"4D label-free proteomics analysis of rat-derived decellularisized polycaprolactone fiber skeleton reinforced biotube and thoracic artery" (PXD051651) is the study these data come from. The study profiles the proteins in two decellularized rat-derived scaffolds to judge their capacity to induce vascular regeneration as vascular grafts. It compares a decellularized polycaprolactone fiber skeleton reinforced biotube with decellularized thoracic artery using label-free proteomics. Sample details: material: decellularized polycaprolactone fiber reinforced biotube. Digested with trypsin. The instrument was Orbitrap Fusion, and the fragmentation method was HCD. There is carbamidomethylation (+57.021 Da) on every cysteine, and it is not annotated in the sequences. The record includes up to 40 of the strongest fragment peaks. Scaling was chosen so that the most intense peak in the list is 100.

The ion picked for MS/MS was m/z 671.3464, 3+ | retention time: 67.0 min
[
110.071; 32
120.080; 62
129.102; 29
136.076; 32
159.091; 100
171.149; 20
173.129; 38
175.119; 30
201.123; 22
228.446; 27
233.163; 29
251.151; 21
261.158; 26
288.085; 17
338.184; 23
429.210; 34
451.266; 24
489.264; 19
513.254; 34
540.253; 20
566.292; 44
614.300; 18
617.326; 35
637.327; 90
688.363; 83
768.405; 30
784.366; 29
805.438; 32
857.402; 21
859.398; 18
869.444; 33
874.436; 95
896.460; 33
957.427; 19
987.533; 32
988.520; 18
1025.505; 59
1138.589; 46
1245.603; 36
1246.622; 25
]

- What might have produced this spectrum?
  FLLHEQQELWAQDLNK
Chance of being right: 99%

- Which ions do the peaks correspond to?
  159.09 -> imm(W), 874.44 -> y(7), 688.36 -> y(6), 120.08 -> imm(F), 1025.51 -> b(8), 1138.59 -> b(9), 617.33 -> y(5), 429.21 -> y(7)-NH3(2+), 513.25 -> b(8)(2+), 896.46 -> b(7), 987.53 -> y(8), 110.07 -> imm(H), 768.41 -> b(6), 233.16 -> a(2), 129.10 -> y(1)-H2O, 261.16 -> b(2), 251.15 -> int. LH, 857.40 -> y(7)-NH3, 489.26 -> y(4), 614.30 -> y(10)-NH3(2+)